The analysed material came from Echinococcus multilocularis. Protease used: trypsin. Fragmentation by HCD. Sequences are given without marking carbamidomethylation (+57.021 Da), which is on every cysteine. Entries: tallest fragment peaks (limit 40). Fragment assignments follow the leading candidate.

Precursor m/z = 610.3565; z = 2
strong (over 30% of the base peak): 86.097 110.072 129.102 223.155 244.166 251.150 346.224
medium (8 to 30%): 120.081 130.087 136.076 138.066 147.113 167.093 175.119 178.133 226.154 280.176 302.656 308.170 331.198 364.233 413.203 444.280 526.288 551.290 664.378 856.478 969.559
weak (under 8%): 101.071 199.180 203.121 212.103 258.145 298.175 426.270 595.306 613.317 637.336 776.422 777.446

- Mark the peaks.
  a2: 223.155
imm(H): 110.072
b3-H2O: 346.224
imm(L/I): 86.097
b2: 251.150
y2: 244.166
y1-H2O: 129.102
y8: 856.478
y9: 969.559
internal-PSLD: 413.203
y1: 147.113
y3: 331.198
b3: 364.233
y1-NH3: 130.087
internal-PSLDL: 526.288
y4: 444.280
y2-H2O: 226.154
internal-PSLDLS: 613.317
b7: 776.422
y4-H2O: 426.270
internal-LPS: 298.175

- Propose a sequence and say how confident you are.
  {"HILPSLDLSPK": "99%"}

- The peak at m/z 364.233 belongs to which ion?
  The peak at m/z 364.233 comes from b3, that is, the first 3 residues (HIL), charge 1+.

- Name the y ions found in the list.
  y1, y2, y3, y4, y8 and y9.

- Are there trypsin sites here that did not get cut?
  Zero.

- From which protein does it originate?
  Uridine diphosphate glucose pyrophosphatase NUDT14 (EmuJ_000412700, A0A068Y1H8), residues 404 to 414.